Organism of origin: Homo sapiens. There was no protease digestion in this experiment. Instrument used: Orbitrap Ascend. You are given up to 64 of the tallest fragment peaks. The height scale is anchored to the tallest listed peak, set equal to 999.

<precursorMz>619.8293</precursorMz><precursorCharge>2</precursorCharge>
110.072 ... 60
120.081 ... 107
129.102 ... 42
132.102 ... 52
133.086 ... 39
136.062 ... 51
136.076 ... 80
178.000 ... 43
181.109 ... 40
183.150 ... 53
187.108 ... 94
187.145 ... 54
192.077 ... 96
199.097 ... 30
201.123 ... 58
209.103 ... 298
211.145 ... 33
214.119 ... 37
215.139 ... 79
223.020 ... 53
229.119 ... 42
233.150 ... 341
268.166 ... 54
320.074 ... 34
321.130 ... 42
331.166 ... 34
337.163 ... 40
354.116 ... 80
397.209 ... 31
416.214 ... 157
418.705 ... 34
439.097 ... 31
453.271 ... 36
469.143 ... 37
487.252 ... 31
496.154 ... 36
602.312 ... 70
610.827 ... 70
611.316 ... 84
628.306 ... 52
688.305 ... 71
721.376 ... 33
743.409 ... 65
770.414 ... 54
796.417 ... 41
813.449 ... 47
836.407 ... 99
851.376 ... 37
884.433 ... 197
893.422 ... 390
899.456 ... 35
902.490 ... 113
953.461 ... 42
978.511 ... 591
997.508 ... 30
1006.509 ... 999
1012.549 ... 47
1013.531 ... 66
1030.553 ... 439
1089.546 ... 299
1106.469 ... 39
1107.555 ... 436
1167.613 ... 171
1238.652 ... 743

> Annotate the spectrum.
b9 (1006.509); p (1238.652); a9 (978.511); y9 (1030.553); b10 (1107.555); b8 (893.422); y2 (233.150); b10-H2O (1089.546); b2 (209.103); y10 (1167.613); y8 (902.490); b7 (836.407); p-NH3^2 (611.316); y2-H2O (215.139); p-H2O^2 (610.827); y9-NH3 (1013.531); imm(H) (110.072); internal-ID-CO (201.123); y1 (132.102); y9-H2O (1012.549); internal-ID (229.119); a2 (181.109); b3 (337.163); b7^2 (418.705); b6 (721.376)

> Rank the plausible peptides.
AHQDRIDGITI
Chance of being right: 0.99